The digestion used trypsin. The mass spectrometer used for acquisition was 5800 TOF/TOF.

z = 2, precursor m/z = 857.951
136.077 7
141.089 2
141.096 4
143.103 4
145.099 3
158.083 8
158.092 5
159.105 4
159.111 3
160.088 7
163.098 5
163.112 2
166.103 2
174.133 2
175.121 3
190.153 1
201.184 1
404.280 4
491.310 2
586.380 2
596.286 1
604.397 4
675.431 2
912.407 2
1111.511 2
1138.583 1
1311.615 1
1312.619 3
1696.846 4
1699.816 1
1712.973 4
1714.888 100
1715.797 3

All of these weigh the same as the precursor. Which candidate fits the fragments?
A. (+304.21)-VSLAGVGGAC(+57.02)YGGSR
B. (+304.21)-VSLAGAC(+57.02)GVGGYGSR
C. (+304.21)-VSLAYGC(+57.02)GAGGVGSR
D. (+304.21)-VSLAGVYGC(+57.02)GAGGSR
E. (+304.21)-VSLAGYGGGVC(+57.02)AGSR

The answer is B. Tally of matched b and y ions: 7 for A, 9 for B, 7 for C, 7 for D and 7 for E.

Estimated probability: 99%
Annotation:
mz,ion
136.077,imm(Y)
158.092,y1-NH3
175.121,y1
404.280,b1
491.310,b2
586.380,b3-H2O
596.286,y6
604.397,b3
675.431,b4
912.407,y9
1111.511,y12
1311.615,y14
1714.888,parent